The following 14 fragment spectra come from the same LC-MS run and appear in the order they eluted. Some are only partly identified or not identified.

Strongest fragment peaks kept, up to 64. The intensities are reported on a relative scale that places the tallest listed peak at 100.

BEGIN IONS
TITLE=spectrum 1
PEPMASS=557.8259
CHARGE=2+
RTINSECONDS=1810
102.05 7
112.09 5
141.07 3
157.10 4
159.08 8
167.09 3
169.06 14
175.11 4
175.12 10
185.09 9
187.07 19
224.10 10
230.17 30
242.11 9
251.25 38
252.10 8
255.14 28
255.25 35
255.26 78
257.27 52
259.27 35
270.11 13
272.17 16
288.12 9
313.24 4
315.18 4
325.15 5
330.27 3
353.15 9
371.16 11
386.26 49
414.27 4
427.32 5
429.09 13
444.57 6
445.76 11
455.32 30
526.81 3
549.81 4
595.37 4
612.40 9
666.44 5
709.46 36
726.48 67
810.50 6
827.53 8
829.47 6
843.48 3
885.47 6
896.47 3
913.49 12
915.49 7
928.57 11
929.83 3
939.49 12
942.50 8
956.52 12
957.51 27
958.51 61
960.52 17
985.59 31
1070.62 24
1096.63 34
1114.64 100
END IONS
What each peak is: 175.12 (y1+ +R) | 272.17 (y2+ +P) | 726.48 (y4+ +PK(tmt)) | 827.53 (y5+ +T) | 414.27 (y5++) | 928.57 (y6+ +T) | 985.59 (y7+ +G) | 187.07 (b2+ +EG) | 288.12 (b3+ +T) | 843.48 (b6+ +TPK(tmt)) | 255.14 (y2-NH3+) | 612.40 (y3-NH3+) | 709.46 (y4-NH3+) | 810.50 (y5-NH3+) | 169.06 (b2-H2O+) | 270.11 (b3-H2O+) | 371.16 (b4-H2O+) | 102.05 (a1+) | 159.08 (a2+) | 1114.64 (parent+) | 112.09 (immonium R-NH3) | 230.17 (intact tag)
Ranked matches: {"EGTTPK(tmt)PR": "secure"}

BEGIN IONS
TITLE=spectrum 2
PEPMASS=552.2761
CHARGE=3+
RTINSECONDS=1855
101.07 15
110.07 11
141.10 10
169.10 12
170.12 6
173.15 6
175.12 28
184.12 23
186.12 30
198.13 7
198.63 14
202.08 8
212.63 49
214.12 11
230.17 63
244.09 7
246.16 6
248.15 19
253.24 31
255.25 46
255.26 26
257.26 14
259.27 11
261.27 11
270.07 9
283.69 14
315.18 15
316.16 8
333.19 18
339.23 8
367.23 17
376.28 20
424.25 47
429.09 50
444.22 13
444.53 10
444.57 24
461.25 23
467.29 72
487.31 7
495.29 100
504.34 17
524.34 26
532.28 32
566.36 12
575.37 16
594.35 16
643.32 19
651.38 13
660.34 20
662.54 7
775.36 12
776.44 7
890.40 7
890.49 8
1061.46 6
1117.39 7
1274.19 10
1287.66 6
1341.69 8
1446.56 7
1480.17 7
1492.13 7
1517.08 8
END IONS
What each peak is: 175.12 (y1+ +R) | 246.16 (y2+ +A) | 333.19 (y3+ +S) | 461.25 (y4+ +Q) | 532.28 (y5+ +A) | 660.34 (y6+ +Q) | 775.36 (y7+ +D) | 890.40 (y8+ +D) | 1061.46 (y10+ +GN) | 367.23 (b1+ +(tmt)-H) | 184.12 (b1++) | 424.25 (b2+ +G) | 212.63 (b2++) | 495.29 (b3+ +A) | 248.15 (b3++) | 594.35 (b4+ +V) | 651.38 (b5+ +G) | 315.18 (y3-H2O+) | 316.16 (y3-NH3+) | 444.22 (y4-NH3+) | 643.32 (y6-NH3+) | 339.23 (a1+) | 467.29 (a3+) | 566.36 (a4+) | 244.09 (int(DQ)) | 101.07 (immonium Q) | 110.07 (immonium H) | 230.17 (intact tag)
Ranked matches: {"(tmt)-HGAVGNDDQAQSAR": "secure"}

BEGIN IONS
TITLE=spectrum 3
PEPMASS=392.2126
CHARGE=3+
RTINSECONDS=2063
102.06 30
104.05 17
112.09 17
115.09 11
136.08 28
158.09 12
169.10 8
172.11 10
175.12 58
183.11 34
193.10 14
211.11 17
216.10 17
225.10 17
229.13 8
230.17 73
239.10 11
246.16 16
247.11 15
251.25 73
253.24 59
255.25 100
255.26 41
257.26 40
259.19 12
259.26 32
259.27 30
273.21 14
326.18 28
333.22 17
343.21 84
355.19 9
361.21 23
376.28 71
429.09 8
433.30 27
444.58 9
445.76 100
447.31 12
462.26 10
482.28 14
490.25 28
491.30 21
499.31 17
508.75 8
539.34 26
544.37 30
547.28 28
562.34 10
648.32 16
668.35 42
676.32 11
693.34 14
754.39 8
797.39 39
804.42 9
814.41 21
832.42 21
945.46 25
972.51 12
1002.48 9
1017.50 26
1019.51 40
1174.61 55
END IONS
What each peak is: 175.12 (y1+ +R) | 246.16 (y2+ +A) | 343.21 (y3+ +P) | 172.11 (y3++) | 499.31 (y4+ +R) | 814.41 (y7+ +EGE) | 361.21 (b1+ +(tmt)-M) | 490.25 (b2+ +E) | 547.28 (b3+ +G) | 676.32 (b4+ +E) | 832.42 (b5+ +R) | 158.09 (y1-NH3+) | 229.13 (y2-NH3+) | 326.18 (y3-NH3+) | 482.28 (y4-NH3+) | 668.35 (y6-NH3+) | 797.39 (y7-NH3+) | 333.22 (a1+) | 462.26 (a2+) | 648.32 (a4+) | 804.42 (a5+) | 1174.61 (parent+) | 102.06 (immonium E) | 104.05 (immonium M) | 112.09 (immonium R-NH3) | 230.17 (intact tag)
Ranked matches: {"(tmt)-MEGERPAR": "secure"}

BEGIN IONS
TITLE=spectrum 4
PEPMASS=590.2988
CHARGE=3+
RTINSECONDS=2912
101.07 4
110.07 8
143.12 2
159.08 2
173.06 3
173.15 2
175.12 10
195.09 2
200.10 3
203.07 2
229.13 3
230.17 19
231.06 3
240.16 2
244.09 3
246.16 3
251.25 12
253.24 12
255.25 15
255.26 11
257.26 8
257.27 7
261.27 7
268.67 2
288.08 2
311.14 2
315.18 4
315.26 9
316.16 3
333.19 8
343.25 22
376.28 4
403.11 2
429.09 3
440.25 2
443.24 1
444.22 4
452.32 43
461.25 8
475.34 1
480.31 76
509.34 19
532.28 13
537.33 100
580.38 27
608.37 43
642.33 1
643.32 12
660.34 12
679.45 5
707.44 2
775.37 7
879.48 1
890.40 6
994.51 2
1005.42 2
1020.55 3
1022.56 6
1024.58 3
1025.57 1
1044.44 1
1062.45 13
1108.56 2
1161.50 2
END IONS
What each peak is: 175.12 (y1+ +R) | 246.16 (y2+ +A) | 333.19 (y3+ +S) | 461.25 (y4+ +Q) | 532.28 (y5+ +A) | 660.34 (y6+ +Q) | 775.37 (y7+ +D) | 890.40 (y8+ +D) | 1005.42 (y9+ +N(deam)) | 1062.45 (y10+ +G) | 1161.50 (y11+ +V) | 343.25 (b1+ +(tmt)-L) | 480.31 (b2+ +H) | 537.33 (b3+ +G) | 608.37 (b4+ +A) | 707.44 (b5+ +V) | 879.48 (b7+ +GN(deam)) | 440.25 (b7++) | 994.51 (b8+ +D) | 229.13 (y2-NH3+) | 315.18 (y3-H2O+) | 316.16 (y3-NH3+) | 443.24 (y4-H2O+) | 444.22 (y4-NH3+) | 642.33 (y6-H2O+) | 643.32 (y6-NH3+) | 1044.44 (y10-H2O+) | 315.26 (a1+) | 452.32 (a2+) | 509.34 (a3+) | 580.38 (a4+) | 679.45 (a5+) | 159.08 (int(SA)) | 173.06 (int(GN(deam))) | 195.09 (int(HG)) | 200.10 (int(QA)) | 203.07 (int(N(deam)D-CO)) | 231.06 (int(N(deam)D)) | 244.09 (int(DQ)) | 288.08 (int(GN(deam)D)) | 403.11 (int(GN(deam)DD)) | 101.07 (immonium Q) | 110.07 (immonium H) | 230.17 (intact tag)
Ranked matches: {"(tmt)-LHGAVGN(deam)DDQAQSAR": "secure"}

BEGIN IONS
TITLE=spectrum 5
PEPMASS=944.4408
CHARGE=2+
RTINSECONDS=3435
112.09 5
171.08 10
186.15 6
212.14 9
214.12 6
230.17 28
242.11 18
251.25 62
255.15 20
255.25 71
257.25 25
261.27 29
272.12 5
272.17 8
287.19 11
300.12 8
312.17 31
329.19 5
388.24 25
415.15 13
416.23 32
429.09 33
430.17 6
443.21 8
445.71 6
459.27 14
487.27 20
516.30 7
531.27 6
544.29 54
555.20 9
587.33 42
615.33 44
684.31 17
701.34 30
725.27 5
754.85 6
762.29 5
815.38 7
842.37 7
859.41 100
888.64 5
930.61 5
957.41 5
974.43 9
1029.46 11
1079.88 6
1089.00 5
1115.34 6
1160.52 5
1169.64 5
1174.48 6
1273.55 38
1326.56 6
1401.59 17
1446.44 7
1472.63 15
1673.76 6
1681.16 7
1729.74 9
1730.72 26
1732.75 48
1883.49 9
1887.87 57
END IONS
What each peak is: 272.17 (y2+ +PR) | 329.19 (y3+ +G) | 974.43 (y10+) | 1273.55 (y13+ +P(ox)GE) | 1401.59 (y15+ +GA) | 1472.63 (y16+ +A) | 287.19 (b1+ +(tmt)-G) | 416.23 (b2+ +E) | 487.27 (b3+ +A) | 544.29 (b4+ +G) | 615.33 (b5+ +A) | 255.15 (y2-NH3+) | 312.17 (y3-NH3+) | 443.21 (y4-NH3+) | 957.41 (y10-NH3+) | 388.24 (a2+) | 459.27 (a3+) | 516.30 (a4+) | 587.33 (a5+) | 1887.87 (parent+) | 242.11 (int(GAP(ox))) | 300.12 (int(P(ox)GE)) | 112.09 (immonium R-NH3) | 230.17 (intact tag)
Ranked matches: {"(tmt)-GEAGAP(ox)GESGSP(ox)GP(ox)MGPR": "uncertain", "(tmt)-GEAGAP(ox)GESGSP(ox)GPM(ox)GPR": "outside chance"}
Too few site-determining ions to place the modification firmly.

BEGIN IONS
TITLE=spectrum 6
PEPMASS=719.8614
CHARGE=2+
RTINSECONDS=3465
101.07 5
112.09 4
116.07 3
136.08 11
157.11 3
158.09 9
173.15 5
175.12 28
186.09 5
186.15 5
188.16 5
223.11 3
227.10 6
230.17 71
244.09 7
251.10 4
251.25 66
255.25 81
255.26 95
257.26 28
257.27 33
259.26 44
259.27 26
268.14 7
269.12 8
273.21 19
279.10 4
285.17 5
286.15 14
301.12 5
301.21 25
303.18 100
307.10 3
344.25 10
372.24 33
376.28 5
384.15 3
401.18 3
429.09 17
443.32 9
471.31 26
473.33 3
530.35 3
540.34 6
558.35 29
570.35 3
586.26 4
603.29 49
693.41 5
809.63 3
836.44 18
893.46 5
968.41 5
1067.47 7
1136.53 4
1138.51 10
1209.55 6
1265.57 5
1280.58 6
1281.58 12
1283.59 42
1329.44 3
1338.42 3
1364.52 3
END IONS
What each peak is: 175.12 (y1+ +R) | 303.18 (y2+ +Q) | 603.29 (y5+ +GQN(deam)) | 968.41 (y8+ +SYD) | 1067.47 (y9+ +V) | 1138.51 (y10+ +A) | 301.21 (b1+ +(tmt)-A) | 372.24 (b2+ +A) | 471.31 (b3+ +V) | 558.35 (b4+ +S) | 836.44 (b6+ +YD) | 893.46 (b7+ +G) | 1136.53 (b9+ +QN(deam)) | 157.11 (y1-H2O+) | 158.09 (y1-NH3+) | 285.17 (y2-H2O+) | 286.15 (y2-NH3+) | 401.18 (y3-NH3+) | 586.26 (y5-NH3+) | 540.34 (b4-H2O+) | 273.21 (a1+) | 344.25 (a2+) | 443.32 (a3+) | 530.35 (a4+) | 301.12 (int(DGQ)) | 101.07 (immonium Q) | 112.09 (immonium R-NH3) | 136.08 (immonium Y) | 230.17 (intact tag)
Ranked matches: {"(tmt)-AAVSYDGQN(deam)QR": "secure"}

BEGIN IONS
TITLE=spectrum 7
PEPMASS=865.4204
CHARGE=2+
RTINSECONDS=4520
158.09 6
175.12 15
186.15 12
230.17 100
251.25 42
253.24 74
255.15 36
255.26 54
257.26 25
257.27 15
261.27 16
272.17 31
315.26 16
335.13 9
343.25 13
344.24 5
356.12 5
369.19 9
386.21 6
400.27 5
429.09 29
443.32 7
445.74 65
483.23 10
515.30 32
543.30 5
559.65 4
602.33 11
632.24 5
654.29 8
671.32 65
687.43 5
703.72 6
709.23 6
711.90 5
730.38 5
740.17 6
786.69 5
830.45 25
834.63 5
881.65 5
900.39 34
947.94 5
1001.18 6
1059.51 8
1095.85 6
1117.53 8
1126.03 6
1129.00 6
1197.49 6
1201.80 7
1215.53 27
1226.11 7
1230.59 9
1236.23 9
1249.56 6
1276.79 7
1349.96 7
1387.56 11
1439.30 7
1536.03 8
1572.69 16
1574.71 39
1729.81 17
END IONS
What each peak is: 175.12 (y1+ +R) | 272.17 (y2+ +P) | 386.21 (y3+ +N) | 671.32 (y6+ +GNN) | 900.39 (y8+ +NN(deam)) | 1215.53 (y11+ +SLD) | 1387.56 (y13+ +GD) | 343.25 (b1+ +(tmt)-I) | 400.27 (b2+ +G) | 515.30 (b3+ +D) | 602.33 (b4+ +S) | 830.45 (b6+ +LD) | 1059.51 (b8+ +NN(deam)) | 1230.59 (b10+ +GN) | 158.09 (y1-NH3+) | 255.15 (y2-NH3+) | 369.19 (y3-NH3+) | 483.23 (y4-NH3+) | 654.29 (y6-NH3+) | 315.26 (a1+) | 230.17 (intact tag)
Ranked matches: {"(tmt)-IGDSLDNN(deam)GNNNPR": "secure"}

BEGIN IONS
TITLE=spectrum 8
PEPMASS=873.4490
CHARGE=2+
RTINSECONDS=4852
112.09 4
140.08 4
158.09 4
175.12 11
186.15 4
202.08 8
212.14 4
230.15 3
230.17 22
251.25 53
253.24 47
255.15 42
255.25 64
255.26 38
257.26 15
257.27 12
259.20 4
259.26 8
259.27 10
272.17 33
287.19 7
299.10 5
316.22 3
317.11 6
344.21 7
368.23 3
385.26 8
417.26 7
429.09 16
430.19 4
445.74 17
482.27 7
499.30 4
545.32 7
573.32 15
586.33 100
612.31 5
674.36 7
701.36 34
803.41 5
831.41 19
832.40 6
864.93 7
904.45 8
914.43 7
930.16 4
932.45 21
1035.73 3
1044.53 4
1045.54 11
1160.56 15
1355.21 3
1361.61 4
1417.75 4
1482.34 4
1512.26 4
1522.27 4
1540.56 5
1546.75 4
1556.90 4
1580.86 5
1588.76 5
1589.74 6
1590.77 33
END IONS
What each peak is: 175.12 (y1+ +R) | 272.17 (y2+ +P) | 385.26 (y3+ +I) | 499.30 (y4+ +N) | 586.33 (y5+ +S) | 701.36 (y6+ +N(deam)) | 1044.53 (y9+ +ETL) | 287.19 (b1+ +(tmt)-G) | 344.21 (b2+ +G) | 573.32 (b4+ +TQ) | 831.41 (b6+ +EE) | 932.45 (b7+ +T) | 1045.54 (b8+ +L) | 1160.56 (b9+ +N(deam)) | 158.09 (y1-NH3+) | 255.15 (y2-NH3+) | 368.23 (y3-NH3+) | 482.27 (y4-NH3+) | 259.20 (a1+) | 316.22 (a2+) | 417.26 (a3+) | 545.32 (a4+) | 803.41 (a6+) | 904.45 (a7+) | 864.93 (parent-NH3++) | 202.08 (int(SN)) | 299.10 (int(N(deam)SN-H2O)) | 317.11 (int(N(deam)SN)) | 430.19 (int(LN(deam)SN)) | 112.09 (immonium R-NH3) | 230.17 (intact tag)
Ranked matches: {"(tmt)-GGTQEETLN(deam)SNIPR": "secure"}

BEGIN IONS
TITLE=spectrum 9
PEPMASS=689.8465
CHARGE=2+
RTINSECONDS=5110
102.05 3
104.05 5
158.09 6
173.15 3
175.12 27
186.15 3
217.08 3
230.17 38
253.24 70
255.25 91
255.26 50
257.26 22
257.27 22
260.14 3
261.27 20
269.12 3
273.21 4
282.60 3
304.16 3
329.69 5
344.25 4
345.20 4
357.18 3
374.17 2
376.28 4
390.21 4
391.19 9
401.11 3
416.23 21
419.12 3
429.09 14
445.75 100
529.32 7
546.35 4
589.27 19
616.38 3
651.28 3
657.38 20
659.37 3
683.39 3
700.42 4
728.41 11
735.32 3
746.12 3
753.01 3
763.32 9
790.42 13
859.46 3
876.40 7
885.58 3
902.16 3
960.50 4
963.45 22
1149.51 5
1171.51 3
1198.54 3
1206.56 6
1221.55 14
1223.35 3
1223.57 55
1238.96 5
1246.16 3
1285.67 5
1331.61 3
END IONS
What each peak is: 175.12 (y1+ +R) | 304.16 (y2+ +E) | 391.19 (y3+ +S) | 651.28 (y5+ +ME) | 963.45 (y8+ +LQA) | 416.23 (b2+ +(tmt)-AN(deam)) | 529.32 (b3+ +L) | 657.38 (b4+ +Q) | 728.41 (b5+ +A) | 859.46 (b6+ +M) | 158.09 (y1-NH3+) | 374.17 (y3-NH3+) | 273.21 (a1+) | 700.42 (a5+) | 102.05 (immonium E) | 104.05 (immonium M) | 230.17 (intact tag)
Ranked matches: {"(tmt)-AN(deam)LQAMESER": "secure"}

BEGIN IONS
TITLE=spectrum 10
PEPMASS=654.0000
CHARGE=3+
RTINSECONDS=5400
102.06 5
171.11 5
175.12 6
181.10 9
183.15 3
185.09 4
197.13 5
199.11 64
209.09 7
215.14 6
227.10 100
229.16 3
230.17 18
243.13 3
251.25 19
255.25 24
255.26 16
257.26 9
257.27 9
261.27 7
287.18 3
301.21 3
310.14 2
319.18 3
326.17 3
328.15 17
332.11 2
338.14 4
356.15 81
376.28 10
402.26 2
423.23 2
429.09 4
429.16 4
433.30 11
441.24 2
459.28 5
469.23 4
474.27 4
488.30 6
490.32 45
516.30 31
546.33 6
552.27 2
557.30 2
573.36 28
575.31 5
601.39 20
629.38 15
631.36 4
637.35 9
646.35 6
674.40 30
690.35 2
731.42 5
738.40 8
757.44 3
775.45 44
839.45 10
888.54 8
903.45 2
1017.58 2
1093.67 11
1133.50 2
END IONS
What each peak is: 175.12 (y1+ +R) | 474.27 (y4+ +GLE) | 575.31 (y5+ +T) | 646.35 (y6+ +A) | 903.45 (y8+ +EQ) | 1133.50 (y10+ +DD) | 301.21 (b1+ +(tmt)-A) | 402.26 (b2+ +T) | 459.28 (b3+ +G) | 516.30 (b4+ +G) | 629.38 (b5+ +I) | 557.30 (y5-H2O+) | 488.30 (a4+) | 601.39 (a5+) | 102.06 (immonium E) | 230.17 (intact tag)
Ranked matches: {"(tmt)-ATGGIPTDDEQATGLER": "probable"}

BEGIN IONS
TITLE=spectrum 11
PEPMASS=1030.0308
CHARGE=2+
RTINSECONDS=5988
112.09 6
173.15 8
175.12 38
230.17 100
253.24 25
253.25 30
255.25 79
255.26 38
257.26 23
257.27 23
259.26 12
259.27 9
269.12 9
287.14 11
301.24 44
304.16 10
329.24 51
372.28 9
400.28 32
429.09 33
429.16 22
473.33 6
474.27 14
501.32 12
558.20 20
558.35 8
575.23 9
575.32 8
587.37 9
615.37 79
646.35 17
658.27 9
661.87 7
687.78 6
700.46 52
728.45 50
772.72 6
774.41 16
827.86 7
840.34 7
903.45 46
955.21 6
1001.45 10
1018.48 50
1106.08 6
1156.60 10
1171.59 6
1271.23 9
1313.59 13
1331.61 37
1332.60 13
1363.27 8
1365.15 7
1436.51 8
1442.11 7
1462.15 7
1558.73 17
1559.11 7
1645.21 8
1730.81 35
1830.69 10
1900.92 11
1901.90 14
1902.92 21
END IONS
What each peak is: 175.12 (y1+ +R) | 304.16 (y2+ +E) | 474.27 (y4+ +GL) | 575.32 (y5+ +T) | 646.35 (y6+ +A) | 774.41 (y7+ +Q) | 903.45 (y8+ +E) | 1018.48 (y9+ +D) | 1331.61 (y12+ +PTD) | 1558.73 (y15+ +GGI) | 1730.81 (y17+ +AT) | 329.24 (b1+ +(tmt)-V) | 400.28 (b2+ +A) | 501.32 (b3+ +T) | 558.35 (b4+ +G) | 615.37 (b5+ +G) | 728.45 (b6+ +I) | 1156.60 (b10+) | 287.14 (y2-NH3+) | 1001.45 (y9-NH3+) | 1313.59 (y12-H2O+) | 301.24 (a1+) | 372.28 (a2+) | 473.33 (a3+) | 587.37 (a5+) | 700.46 (a6+) | 429.16 (int(PTDD)) | 558.20 (int(PTDDE)) | 112.09 (immonium R-NH3) | 230.17 (intact tag)
Ranked matches: {"(tmt)-VATGGIPTDDEQATGLER": "secure"}

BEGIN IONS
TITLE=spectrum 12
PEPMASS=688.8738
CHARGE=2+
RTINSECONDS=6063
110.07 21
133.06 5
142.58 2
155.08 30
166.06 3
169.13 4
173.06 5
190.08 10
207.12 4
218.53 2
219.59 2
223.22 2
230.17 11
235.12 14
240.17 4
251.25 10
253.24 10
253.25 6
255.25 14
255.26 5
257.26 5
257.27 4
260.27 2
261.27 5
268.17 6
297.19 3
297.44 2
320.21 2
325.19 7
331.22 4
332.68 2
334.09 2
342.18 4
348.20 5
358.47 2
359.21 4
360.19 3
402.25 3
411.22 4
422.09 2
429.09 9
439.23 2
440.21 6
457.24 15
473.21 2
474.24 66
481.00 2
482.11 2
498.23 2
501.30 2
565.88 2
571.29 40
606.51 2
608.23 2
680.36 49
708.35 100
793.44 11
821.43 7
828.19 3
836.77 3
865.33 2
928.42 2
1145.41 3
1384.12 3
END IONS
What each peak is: 133.06 (y1+ +N) | 190.08 (y2+ +G) | 360.19 (y4+ +GI) | 457.24 (y5+ +P) | 359.21 (b1+ +(tmt)-E) | 474.24 (b2+ +D) | 571.29 (b3+ +P) | 708.35 (b4+ +H) | 821.43 (b5+ +I) | 411.22 (b5++) | 173.06 (y2-NH3+) | 342.18 (y4-H2O+) | 440.21 (y5-NH3+) | 331.22 (a1+) | 793.44 (a5+) | 680.36 (parent-NH3++) | 155.08 (int(PG)) | 207.12 (int(PH-CO)) | 235.12 (int(PH)) | 268.17 (int(PGI)) | 325.19 (int(PGIG)) | 348.20 (int(PHI)) | 110.07 (immonium H) | 230.17 (intact tag)
Ranked matches: {"(tmt)-EDPHIVPGIGN": "secure"}

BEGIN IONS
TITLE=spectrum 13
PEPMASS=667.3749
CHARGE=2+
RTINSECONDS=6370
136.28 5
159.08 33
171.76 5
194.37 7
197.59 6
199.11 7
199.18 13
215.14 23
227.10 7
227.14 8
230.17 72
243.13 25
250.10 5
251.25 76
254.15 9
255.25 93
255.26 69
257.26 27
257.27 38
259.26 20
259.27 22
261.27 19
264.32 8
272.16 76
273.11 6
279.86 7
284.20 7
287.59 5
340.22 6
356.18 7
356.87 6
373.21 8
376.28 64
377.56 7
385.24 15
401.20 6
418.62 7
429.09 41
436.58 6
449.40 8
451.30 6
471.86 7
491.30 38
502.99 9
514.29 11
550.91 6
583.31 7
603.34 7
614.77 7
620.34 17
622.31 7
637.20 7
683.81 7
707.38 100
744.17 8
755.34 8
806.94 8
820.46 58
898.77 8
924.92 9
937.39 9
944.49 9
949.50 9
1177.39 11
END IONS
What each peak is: 376.28 (y1+ +K(tmt)) | 491.30 (y2+ +D) | 620.34 (y3+ +E) | 707.38 (y4+ +S) | 820.46 (y5+ +I) | 949.50 (y6+ +E) | 159.08 (b2+ +TG) | 272.16 (b3+ +L) | 385.24 (b4+ +L) | 514.29 (b5+ +E) | 254.15 (b3-H2O+) | 284.20 (int(GLL)) | 230.17 (intact tag)
Ranked matches: {"TGLLEISEDK(tmt)": "secure"}

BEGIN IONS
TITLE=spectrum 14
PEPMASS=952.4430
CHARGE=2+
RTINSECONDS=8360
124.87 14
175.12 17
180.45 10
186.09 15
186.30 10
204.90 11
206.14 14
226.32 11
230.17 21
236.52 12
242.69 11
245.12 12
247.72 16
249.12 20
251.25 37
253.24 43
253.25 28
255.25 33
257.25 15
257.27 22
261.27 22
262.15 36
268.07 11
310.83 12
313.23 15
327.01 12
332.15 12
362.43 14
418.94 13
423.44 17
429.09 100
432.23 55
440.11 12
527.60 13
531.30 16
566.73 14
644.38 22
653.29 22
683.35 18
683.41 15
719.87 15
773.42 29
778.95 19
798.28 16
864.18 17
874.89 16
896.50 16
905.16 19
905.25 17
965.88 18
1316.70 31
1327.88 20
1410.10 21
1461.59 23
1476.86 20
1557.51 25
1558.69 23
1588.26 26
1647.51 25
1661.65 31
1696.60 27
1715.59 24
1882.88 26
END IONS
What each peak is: 175.12 (y1+ +R) | 262.15 (y2+ +S) | 653.29 (y5+ +DFE) | 432.23 (b2+ +(tmt)-SD) | 531.30 (b3+ +V) | 644.38 (b4+ +L) | 773.42 (b5+ +E) | 245.12 (y2-NH3+) | 230.17 (intact tag)
Ranked matches: {"(tmt)-SDVLEFTDDDFESR": "secure"}

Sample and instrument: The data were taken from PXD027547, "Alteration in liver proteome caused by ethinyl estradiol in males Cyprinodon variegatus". The sample was obtained from Cyprinodon variegatus. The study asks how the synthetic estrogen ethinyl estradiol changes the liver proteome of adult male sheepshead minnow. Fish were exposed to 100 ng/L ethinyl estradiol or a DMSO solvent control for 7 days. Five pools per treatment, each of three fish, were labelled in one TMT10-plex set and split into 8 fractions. Recorded for this sample: run type: fraction series; material: liver; sex: male; TMT mix: 5 ethinyl estradiol 100 ng/L pools and 5 solvent control (DMSO) pools; time: 7 days exposure. Digestion of the proteins employed trypsin. The spectra were recorded on LTQ Orbitrap Elite.